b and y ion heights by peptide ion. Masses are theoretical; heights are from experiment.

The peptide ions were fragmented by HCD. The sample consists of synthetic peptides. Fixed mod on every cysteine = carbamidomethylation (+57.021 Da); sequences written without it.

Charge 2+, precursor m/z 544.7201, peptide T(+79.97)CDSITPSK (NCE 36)
> 907.419 (rel. int. 120) [y8]
> 747.388 (rel. int. 210) [y7]
> 632.361 (rel. int. 310) [y6]
> 545.329 (rel. int. 80) [y5]
> 454.213 (rel. int. 40) [y8^2]
> 432.245 (rel. int. 470) [y4]
> 331.198 (rel. int. 999) [y3]
> 234.145 (rel. int. 200) [y2]
> 147.113 (rel. int. 180) [y1]

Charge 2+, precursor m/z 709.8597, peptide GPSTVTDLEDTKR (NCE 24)
> 1264.638 (rel. int. 150) [y11]
> 1244.600 (rel. int. 30) [b12]
> 1177.606 (rel. int. 110) [y10]
> 1116.505 (rel. int. 10) [b11]
> 1076.558 (rel. int. 260) [y9]
> 1015.458 (rel. int. 40) [b10]
> 977.490 (rel. int. 999) [y8]
> 900.431 (rel. int. 10) [b9]
> 876.442 (rel. int. 260) [y7]
> 771.388 (rel. int. 40) [b8]
> 761.415 (rel. int. 230) [y6]
> 681.349 (rel. int. 70) [y12^2]
> 658.304 (rel. int. 70) [b7]
> 648.331 (rel. int. 120) [y5]
> 632.823 (rel. int. 90) [y11^2]
> 589.307 (rel. int. 140) [y10^2]
> 543.277 (rel. int. 30) [b6]
> 538.783 (rel. int. 40) [y9^2]
> 519.289 (rel. int. 90) [y4]
> 489.249 (rel. int. 20) [y8^2]
> 442.230 (rel. int. 140) [b5]
> 404.262 (rel. int. 100) [y3]
> 343.161 (rel. int. 100) [b4]
> 303.214 (rel. int. 20) [y2]
> 242.114 (rel. int. 70) [b3]
> 175.119 (rel. int. 90) [y1]
> 155.081 (rel. int. 70) [b2]

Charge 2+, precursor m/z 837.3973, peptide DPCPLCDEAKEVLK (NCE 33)
> 1461.708 (rel. int. 110) [y12]
> 1414.598 (rel. int. 40) [b12]
> 1315.529 (rel. int. 60) [b11]
> 1301.677 (rel. int. 999) [y11]
> 1204.624 (rel. int. 160) [y10]
> 1186.487 (rel. int. 30) [b10]
> 1091.540 (rel. int. 320) [y9]
> 1058.392 (rel. int. 60) [b9]
> 987.355 (rel. int. 40) [b8]
> 931.509 (rel. int. 160) [y8]
> 816.483 (rel. int. 90) [y7]
> 779.884 (rel. int. 380) [y13^2]
> 743.285 (rel. int. 60) [b6]
> 731.357 (rel. int. 300) [y12^2]
> 687.440 (rel. int. 110) [y6]
> 658.268 (rel. int. 70) [b11^2]
> 651.342 (rel. int. 549) [y11^2]
> 616.403 (rel. int. 90) [y5]
> 602.816 (rel. int. 70) [y10^2]
> 583.254 (rel. int. 80) [b5]
> 546.274 (rel. int. 50) [y9^2]
> 488.308 (rel. int. 110) [y4]
> 470.170 (rel. int. 70) [b4]
> 373.118 (rel. int. 689) [b3]
> 359.265 (rel. int. 90) [y3]
> 260.197 (rel. int. 280) [y2]
> 213.087 (rel. int. 230) [b2]
> 147.113 (rel. int. 200) [y1]

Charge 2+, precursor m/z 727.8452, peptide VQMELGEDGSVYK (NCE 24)
> 1308.578 (rel. int. 10) [b12]
> 1227.556 (rel. int. 999) [y11]
> 1096.516 (rel. int. 300) [y10]
> 967.473 (rel. int. 370) [y9]
> 902.392 (rel. int. 10) [b8]
> 854.389 (rel. int. 589) [y8]
> 797.368 (rel. int. 70) [y7]
> 787.365 (rel. int. 20) [b7]
> 678.311 (rel. int. 100) [y12^2]
> 668.325 (rel. int. 80) [y6]
> 658.323 (rel. int. 20) [b6]
> 614.282 (rel. int. 70) [y11^2]
> 601.301 (rel. int. 100) [b5]
> 553.298 (rel. int. 80) [y5]
> 496.277 (rel. int. 10) [y4]
> 488.217 (rel. int. 150) [b4]
> 484.240 (rel. int. 10) [y9^2]
> 409.245 (rel. int. 30) [y3]
> 359.175 (rel. int. 120) [b3]
> 310.176 (rel. int. 80) [y2]
> 228.134 (rel. int. 789) [b2]
> 147.113 (rel. int. 30) [y1]

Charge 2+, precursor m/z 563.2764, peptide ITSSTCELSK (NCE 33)
> 1012.462 (rel. int. 519) [y9]
> 911.414 (rel. int. 999) [y8]
> 824.382 (rel. int. 310) [y7]
> 779.324 (rel. int. 20) [b7]
> 737.350 (rel. int. 220) [y6]
> 650.281 (rel. int. 40) [b6]
> 636.302 (rel. int. 220) [y5]
> 476.271 (rel. int. 130) [y4]
> 369.179 (rel. int. 20) [y6^2]
> 347.229 (rel. int. 220) [y3]
> 234.145 (rel. int. 190) [y2]
> 215.139 (rel. int. 370) [b2]
> 147.113 (rel. int. 80) [y1]

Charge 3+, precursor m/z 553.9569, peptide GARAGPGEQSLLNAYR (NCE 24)
> 1024.517 (rel. int. 80) [b11]
> 964.521 (rel. int. 60) [y8]
> 911.433 (rel. int. 130) [b10]
> 836.462 (rel. int. 440) [y7]
> 824.401 (rel. int. 120) [b9]
> 766.402 (rel. int. 10) [y14^2]
> 749.430 (rel. int. 270) [y6]
> 743.376 (rel. int. 10) [b15^2]
> 696.342 (rel. int. 320) [b8]
> 661.844 (rel. int. 50) [b14^2]
> 652.833 (rel. int. 20) [y12^2]
> 636.346 (rel. int. 999) [y5]
> 626.326 (rel. int. 30) [b13^2]
> 624.323 (rel. int. 20) [y11^2]
> 569.304 (rel. int. 150) [b12^2]
> 567.300 (rel. int. 120) [b7]
> 547.285 (rel. int. 20) [y9^2]
> 523.262 (rel. int. 729) [y4]
> 512.762 (rel. int. 290) [b11^2]
> 482.764 (rel. int. 60) [y8^2]
> 456.220 (rel. int. 330) [b10^2]
> 418.735 (rel. int. 40) [y7^2]
> 412.704 (rel. int. 320) [b9^2]
> 409.219 (rel. int. 140) [y3]
> 375.219 (rel. int. 60) [y6^2]
> 356.204 (rel. int. 20) [b4]
> 348.675 (rel. int. 220) [b8^2]
> 338.182 (rel. int. 90) [y2]
> 318.677 (rel. int. 60) [y5^2]
> 285.167 (rel. int. 30) [b3]
> 284.154 (rel. int. 20) [b7^2]
> 255.643 (rel. int. 30) [b6^2]
> 175.119 (rel. int. 40) [y1]
> 129.066 (rel. int. 20) [b2]

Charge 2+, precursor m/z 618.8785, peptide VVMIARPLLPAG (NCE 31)
> 1137.681 (rel. int. 20) [y11]
> 1038.613 (rel. int. 629) [y10]
> 993.628 (rel. int. 829) [b9]
> 907.572 (rel. int. 290) [y9]
> 880.544 (rel. int. 110) [b8]
> 794.488 (rel. int. 320) [y8]
> 723.451 (rel. int. 70) [y7]
> 670.407 (rel. int. 90) [b6]
> 567.350 (rel. int. 20) [y6]
> 443.269 (rel. int. 10) [b4]
> 440.775 (rel. int. 20) [b8^2]
> 357.213 (rel. int. 40) [y4]
> 330.185 (rel. int. 150) [b3]
> 244.129 (rel. int. 999) [y3]
> 199.144 (rel. int. 420) [b2]

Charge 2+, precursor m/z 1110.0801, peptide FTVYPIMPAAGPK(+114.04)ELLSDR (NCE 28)
> 1708.905 (rel. int. 330) [y15]
> 1611.852 (rel. int. 60) [y14]
> 1498.768 (rel. int. 180) [y13]
> 1367.728 (rel. int. 999) [y12]
> 1270.675 (rel. int. 50) [y11]
> 1199.638 (rel. int. 70) [y10]
> 1128.601 (rel. int. 170) [y9]
> 1091.559 (rel. int. 20) [b10]
> 1071.579 (rel. int. 70) [y8]
> 936.488 (rel. int. 260) [y16^2]
> 854.956 (rel. int. 430) [y15^2]
> 852.432 (rel. int. 100) [b7]
> 749.888 (rel. int. 110) [y13^2]
> 732.389 (rel. int. 20) [y6]
> 721.392 (rel. int. 80) [b6]
> 684.367 (rel. int. 200) [y12^2]
> 608.308 (rel. int. 40) [b5]
> 603.346 (rel. int. 30) [y5]
> 511.255 (rel. int. 90) [b4]
> 490.262 (rel. int. 30) [y4]
> 377.178 (rel. int. 40) [y3]
> 348.192 (rel. int. 130) [b3]
> 249.123 (rel. int. 60) [b2]
> 175.119 (rel. int. 40) [y1]